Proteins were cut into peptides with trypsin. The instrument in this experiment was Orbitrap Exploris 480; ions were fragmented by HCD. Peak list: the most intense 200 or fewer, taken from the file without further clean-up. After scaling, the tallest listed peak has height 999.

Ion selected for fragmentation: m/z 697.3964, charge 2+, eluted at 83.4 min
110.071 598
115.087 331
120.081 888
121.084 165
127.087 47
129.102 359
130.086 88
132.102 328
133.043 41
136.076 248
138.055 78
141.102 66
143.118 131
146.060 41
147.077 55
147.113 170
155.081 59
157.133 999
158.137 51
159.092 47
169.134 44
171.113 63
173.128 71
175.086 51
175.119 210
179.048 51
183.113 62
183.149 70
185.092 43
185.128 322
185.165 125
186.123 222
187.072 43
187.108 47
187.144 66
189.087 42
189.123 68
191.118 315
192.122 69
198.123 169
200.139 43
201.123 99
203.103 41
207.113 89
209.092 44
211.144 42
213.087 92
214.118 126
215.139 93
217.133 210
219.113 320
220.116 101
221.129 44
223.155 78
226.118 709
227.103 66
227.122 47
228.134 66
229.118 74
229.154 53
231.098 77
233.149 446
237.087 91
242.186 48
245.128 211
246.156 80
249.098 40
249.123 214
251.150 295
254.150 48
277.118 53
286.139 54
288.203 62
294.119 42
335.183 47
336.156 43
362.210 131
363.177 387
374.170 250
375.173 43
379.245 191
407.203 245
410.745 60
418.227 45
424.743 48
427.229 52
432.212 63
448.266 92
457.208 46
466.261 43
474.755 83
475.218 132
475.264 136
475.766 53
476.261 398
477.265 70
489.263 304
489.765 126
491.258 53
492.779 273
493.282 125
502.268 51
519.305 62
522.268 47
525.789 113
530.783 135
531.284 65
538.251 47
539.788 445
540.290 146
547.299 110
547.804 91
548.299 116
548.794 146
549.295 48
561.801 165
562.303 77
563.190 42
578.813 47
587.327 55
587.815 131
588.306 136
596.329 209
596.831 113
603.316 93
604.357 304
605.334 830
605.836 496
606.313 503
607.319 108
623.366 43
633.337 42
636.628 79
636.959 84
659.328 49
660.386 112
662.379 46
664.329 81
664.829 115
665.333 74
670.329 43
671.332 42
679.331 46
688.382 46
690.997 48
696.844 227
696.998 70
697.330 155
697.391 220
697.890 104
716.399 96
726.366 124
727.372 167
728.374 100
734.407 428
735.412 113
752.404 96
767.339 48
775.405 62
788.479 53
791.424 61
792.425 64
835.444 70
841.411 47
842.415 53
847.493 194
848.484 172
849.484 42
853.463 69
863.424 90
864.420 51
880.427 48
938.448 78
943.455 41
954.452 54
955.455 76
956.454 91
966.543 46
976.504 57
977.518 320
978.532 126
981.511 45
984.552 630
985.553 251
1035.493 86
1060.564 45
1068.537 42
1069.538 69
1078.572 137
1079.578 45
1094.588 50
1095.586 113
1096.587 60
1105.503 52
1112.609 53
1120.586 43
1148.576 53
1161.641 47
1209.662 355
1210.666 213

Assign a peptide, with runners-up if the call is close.
ALPQHLKPFETL
Est. probability: 99%
Lower-ranked matches: none close

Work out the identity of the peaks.
157.133 [a2]; 120.081 [imm F]; 605.334 [y10^2]; 984.552 [y8]; 110.071 [imm H]; 606.313 [y5]; 605.836 [y10^2 iso1]; 233.149 [y2]; 734.407 [y6]; 476.261 [int. LPQH]; 363.177 [int. PQH]; 1209.662 [y10]; 132.102 [y1]; 185.128 [b2]; 604.357 [int. PQHLK]; 492.779 [y8^2]; 985.553 [y8 iso1]; 374.170 [int. PFE]; 697.391 [precursor^2]; 1210.666 [y10 iso1]; 596.329 [y10-H2O^2]; 847.493 [y7]; 379.245 [int. HLK]; 121.084 [imm F iso1]; 588.306 [y5-H2O]; 475.218 [int. PFET]; 493.282 [y8^2 iso1]; 548.299 [y9-NH3^2]; 1095.586 [y9-NH3]; 735.412 [y6 iso1]; 596.831 [y10-H2O^2 iso1]; 660.386 [b6]; 547.299 [b5]; 607.319 [y5 iso1]; 697.890 [precursor^2 iso1]; 716.399 [y6-H2O]; 215.139 [y2-H2O]; 477.265 [int. LPQH iso1]; 519.305 [a5]; 1096.587 [y9-NH3 iso1]; 788.479 [b7]; 1112.609 [y9]; 158.137 [a2 iso1]; 502.268 [int. KPFE]; 1161.641 [b10]; 966.543 [y8-H2O]; 375.173 [int. PFE iso1]

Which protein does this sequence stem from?
Glutathione S-transferase P (GSTP1, P28801), residues 122 to 133 (not unique: other genes encoding it, 1).

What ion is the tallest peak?
The peak at m/z 157.133 is assigned to a2, which represents the first 2 residues (AL), charge 1+, minus CO.

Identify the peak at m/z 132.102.
m/z 132.102 corresponds to y1, i.e. the last residue (L), charge 1+.

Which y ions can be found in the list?
y1, y2, y5, y6, y7, y8, y9 and y10.